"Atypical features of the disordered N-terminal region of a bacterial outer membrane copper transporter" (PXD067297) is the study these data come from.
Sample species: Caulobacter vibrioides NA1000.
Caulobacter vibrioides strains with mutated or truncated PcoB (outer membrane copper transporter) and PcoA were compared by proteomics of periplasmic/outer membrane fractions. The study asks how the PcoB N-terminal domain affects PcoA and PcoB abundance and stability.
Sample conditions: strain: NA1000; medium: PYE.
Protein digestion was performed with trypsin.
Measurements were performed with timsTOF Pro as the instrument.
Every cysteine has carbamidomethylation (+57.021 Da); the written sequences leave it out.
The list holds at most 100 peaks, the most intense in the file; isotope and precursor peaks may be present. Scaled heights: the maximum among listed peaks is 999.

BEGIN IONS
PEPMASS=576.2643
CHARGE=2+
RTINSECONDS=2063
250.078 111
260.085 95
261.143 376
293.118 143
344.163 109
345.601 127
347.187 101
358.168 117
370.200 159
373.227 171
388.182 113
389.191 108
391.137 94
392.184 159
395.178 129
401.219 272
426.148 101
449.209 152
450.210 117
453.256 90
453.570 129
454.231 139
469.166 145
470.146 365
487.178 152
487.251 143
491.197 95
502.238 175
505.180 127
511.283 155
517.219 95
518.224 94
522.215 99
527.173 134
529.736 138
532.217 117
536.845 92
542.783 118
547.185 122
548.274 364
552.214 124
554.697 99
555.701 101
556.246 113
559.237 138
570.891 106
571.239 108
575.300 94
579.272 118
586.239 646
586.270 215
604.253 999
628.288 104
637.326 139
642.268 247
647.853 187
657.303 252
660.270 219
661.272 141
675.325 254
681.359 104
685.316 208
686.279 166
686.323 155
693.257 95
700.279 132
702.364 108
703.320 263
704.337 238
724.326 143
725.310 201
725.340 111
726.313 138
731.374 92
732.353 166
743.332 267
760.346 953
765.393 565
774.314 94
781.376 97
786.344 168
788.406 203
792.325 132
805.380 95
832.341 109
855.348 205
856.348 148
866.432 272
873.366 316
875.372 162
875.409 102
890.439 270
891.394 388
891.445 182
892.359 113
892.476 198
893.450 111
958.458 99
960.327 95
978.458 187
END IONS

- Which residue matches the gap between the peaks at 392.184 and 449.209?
  Between the peaks lies a gap of 57.025, matching glycine (G), for which the residue mass is 57.021.

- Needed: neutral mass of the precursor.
  Taking the proton mass 1.00728 off the m/z and then multiplying by 2 gives 1150.514 Da.

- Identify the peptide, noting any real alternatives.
  SESSNVVGMIE
ID confidence: almost certain, 99%

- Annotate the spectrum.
  y2 261.143 | int(SSNV) 388.182 | b4 391.137 | y3 392.184 | int(VGMI) 401.219 | y4 449.209 | b5-H2O 487.178 | b5 505.180 | y5 548.274 | b6-H2O 586.239 | b6 604.253 | a7 675.325 | b7-H2O 685.316 | b7-H2O iso1 686.323 | b7 703.320 | a8 732.353 | b8-NH3 743.332 | b8 760.346 | b9-H2O 873.366 | b9 891.394